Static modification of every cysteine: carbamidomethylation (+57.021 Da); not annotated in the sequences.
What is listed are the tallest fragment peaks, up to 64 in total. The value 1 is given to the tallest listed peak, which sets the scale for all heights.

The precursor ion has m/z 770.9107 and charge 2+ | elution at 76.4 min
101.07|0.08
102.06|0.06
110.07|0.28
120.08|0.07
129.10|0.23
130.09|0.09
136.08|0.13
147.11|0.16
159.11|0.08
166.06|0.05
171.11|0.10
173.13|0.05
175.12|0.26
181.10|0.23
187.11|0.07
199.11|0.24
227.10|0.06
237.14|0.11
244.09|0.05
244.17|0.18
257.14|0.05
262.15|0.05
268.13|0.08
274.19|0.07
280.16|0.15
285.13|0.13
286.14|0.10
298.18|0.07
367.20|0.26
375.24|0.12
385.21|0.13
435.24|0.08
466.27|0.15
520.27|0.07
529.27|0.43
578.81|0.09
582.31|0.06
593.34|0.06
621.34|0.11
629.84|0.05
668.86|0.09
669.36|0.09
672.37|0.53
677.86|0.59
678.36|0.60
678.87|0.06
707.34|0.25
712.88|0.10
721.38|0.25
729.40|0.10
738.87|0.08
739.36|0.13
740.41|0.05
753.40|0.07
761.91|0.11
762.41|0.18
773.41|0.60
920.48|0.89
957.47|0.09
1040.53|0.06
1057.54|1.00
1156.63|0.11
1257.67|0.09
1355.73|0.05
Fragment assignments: y1 (175.12), y2 (262.15), y3 (375.24), y6 (672.37), y7 (773.41), y8 (920.48), y9 (1057.54), y9²⁺ (529.27), y10 (1156.63), y10²⁺ (578.81), y11 (1257.67), y12²⁺ (677.86), y13²⁺ (721.38), b2 (187.11), b4 (385.21), b6 (621.34), b8²⁺ (435.24), y9-NH3 (1040.53), y9-H2O²⁺ (520.27), y12-H2O²⁺ (668.86), y12-NH3²⁺ (669.36), y13-NH3²⁺ (712.88), b4-H2O (367.20), b5-H2O (466.27), a2 (159.11), a6 (593.34), prec-H2O²⁺ (761.91), prec-NH3²⁺ (762.41), internal PT-CO (171.11), internal PT-H2O (181.10), internal PT (199.11), internal VH (237.14), internal HF-CO (257.14), internal SPT-H2O (268.13), internal PTV-H2O (280.16), internal HF (285.13), internal SPT (286.14), internal PTV (298.18), internal PTVHF (582.31), imm. E (102.06), imm. H (110.07), imm. F (120.08), y12²⁺ 13C (678.36)
Call: VSPTVHFTPAEISR
Confidence: 0.99
Formula: C69H109N19O21 | Precursor error: +1.5 ppm | Share of listed intensity explained: 81% | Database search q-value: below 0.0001 | Protein match: Integrin alpha-X (Itgax, Q9QXH4) | Measured neutral mass: 1539.807 Da | Order not fixed by the main ion series: P9-E11

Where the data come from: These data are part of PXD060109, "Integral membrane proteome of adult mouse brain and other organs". Source organism: Mus musculus. The protease here was trypsin.